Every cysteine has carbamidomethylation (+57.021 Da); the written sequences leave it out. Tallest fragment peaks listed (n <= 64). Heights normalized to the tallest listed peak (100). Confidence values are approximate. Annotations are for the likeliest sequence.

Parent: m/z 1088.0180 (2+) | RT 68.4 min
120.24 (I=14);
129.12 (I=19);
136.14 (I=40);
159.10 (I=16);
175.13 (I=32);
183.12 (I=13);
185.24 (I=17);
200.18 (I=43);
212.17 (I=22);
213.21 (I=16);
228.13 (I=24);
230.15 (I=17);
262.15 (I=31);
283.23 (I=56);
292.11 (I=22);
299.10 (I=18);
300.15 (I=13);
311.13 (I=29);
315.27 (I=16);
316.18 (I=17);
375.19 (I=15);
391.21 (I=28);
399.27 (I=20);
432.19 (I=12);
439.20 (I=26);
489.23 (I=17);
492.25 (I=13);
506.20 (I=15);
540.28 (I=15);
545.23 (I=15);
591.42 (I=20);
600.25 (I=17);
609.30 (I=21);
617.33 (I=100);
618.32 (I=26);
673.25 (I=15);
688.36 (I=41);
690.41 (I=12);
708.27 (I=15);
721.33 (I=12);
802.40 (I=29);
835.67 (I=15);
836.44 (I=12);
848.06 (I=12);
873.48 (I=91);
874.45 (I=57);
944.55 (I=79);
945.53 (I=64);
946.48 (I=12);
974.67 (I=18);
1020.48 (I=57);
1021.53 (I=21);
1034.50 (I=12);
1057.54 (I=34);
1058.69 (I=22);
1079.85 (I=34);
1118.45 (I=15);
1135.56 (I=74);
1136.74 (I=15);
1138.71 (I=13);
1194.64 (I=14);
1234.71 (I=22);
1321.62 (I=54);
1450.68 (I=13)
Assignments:
- y8, 873.48
- y9, 944.55
- y8 iso1, 874.45
- a2, 200.18
- y6-NH3, 688.36
- imm(Y), 136.14
- p-NH3²⁺, 1079.85
- y10, 1057.54
- y1, 175.13
- y3-H2O, 311.13
- b3, 391.21
- b2, 228.13
- y10 iso1, 1058.69
- y5, 591.42
- y17²⁺, 974.67
- b4-NH3, 489.23
- b4, 506.20
- b9, 1118.45
- y15²⁺, 835.67
- y11, 1194.64
- y4, 492.25
- y13²⁺, 721.33
Rank 1: NLYDLDCSHIAPANVYGPR (confident, 99%)
Modifications: only the fixed ones
Elemental formula: C95H143N27O30S
Precursor mass error: -0.0 ppm
Matched intensity: 40%
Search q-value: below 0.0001
Organism: Mycolicibacterium smegmatis
Observed mass: 2174.021 Da
Order not shown by the fragments: N1-L2, L5-D6, C7-S8, P12-N14, Y16-P18

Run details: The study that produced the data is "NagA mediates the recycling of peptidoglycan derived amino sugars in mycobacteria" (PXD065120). Taxonomy: Mycolicibacterium smegmatis. Whole-cell proteomics of Mycobacterium smegmatis wild type and a nagA deletion mutant grown in 7H9 medium to mid-exponential phase. The study asks how loss of the GlcNAc-6-P deacetylase NagA changes cell wall related protein abundance. Conditions of this sample: material: whole cells; medium: Middlebrook 7H9; time: mid-exponential phase (OD600 0.8); genotype: wild type. enzyme=trypsin. For these measurements the instrument was Orbitrap Fusion. Fragments were measured at unit resolution, so match them within 0.5 m/z.